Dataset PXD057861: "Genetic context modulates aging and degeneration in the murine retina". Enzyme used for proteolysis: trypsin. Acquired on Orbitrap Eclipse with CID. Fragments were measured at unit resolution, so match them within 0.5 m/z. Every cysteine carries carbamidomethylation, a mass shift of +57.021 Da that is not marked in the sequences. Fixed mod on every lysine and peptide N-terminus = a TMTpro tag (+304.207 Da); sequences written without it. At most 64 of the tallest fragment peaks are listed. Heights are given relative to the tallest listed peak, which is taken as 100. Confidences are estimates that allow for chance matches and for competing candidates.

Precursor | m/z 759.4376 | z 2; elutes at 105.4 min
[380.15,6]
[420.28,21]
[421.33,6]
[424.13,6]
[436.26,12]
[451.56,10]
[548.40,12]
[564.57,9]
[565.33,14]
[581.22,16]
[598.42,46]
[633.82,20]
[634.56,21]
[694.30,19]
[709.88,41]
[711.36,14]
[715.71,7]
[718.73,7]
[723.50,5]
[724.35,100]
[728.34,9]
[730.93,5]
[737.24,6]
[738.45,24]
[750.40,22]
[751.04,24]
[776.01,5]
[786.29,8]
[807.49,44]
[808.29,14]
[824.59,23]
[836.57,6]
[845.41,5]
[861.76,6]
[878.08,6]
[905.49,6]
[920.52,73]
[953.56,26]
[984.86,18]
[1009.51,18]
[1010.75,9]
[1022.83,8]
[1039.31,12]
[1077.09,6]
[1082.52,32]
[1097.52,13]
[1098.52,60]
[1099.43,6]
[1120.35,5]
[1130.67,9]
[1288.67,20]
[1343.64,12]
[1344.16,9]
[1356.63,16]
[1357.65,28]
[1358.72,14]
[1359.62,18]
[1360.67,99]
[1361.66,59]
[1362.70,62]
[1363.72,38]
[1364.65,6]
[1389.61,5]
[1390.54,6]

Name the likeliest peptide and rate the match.
MEELIPLVNR
Chance of being right: 99%

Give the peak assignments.
b1 (436.26), b2 (565.33), y5 (598.42), b3 (694.30), y6 (711.36), parent-H2O^2 (750.40), b4 (807.49), y7 (824.59), b5 (920.52), y8 (953.56), y9 (1082.52), b7 (1130.67), b9 (1343.64)

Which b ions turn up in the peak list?
b1, b2, b3, b4, b5, b7 and b9.

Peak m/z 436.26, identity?
Identity of m/z 436.26: b1 - the first residue (M), charge 1+.